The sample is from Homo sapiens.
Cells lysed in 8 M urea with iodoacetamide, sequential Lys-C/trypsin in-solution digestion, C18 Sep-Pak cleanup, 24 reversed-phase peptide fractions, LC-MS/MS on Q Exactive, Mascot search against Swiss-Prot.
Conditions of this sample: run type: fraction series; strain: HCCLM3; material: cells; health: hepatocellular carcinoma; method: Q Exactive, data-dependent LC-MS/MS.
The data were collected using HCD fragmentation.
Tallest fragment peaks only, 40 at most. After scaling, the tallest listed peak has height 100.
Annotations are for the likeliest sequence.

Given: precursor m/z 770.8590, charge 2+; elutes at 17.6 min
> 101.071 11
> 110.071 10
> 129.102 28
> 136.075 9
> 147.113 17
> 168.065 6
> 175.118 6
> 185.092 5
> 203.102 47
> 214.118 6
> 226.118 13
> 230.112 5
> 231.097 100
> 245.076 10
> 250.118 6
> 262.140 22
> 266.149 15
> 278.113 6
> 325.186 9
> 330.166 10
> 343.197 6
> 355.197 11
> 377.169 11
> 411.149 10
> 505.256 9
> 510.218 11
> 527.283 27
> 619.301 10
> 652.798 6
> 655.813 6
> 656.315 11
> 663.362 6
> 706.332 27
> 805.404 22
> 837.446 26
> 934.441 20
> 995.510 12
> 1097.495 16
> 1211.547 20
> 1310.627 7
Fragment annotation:
y1 +K: 147.113
y2 +D: 262.140
y3 +D: 377.169
y4 +K: 505.256
y5 +N: 619.301
y6 +S: 706.332
y7 +V: 805.404
y8 +E: 934.441
y9 +Y: 1097.495
y10 +N: 1211.547
y11 +V: 1310.627
y11^2+: 655.813
b2 +TE: 231.097
b3 +V: 330.166
y1-H2O: 129.102
a2: 203.102
int(VN): 214.118
int(NY-CO): 250.118
int(NY): 278.113
imm. Y: 136.075
Candidate: TEVNYEVSNKDDK 0.99
Modifications: none; Precursor mass error: -1.2 ppm; Explained intensity: 65%; Source protein: Caspase-8 (CASP8, Q14790); Position in protein: 444-456; Measured neutral mass: 1539.703 Da; Order not fixed by the main ion series: T1-E2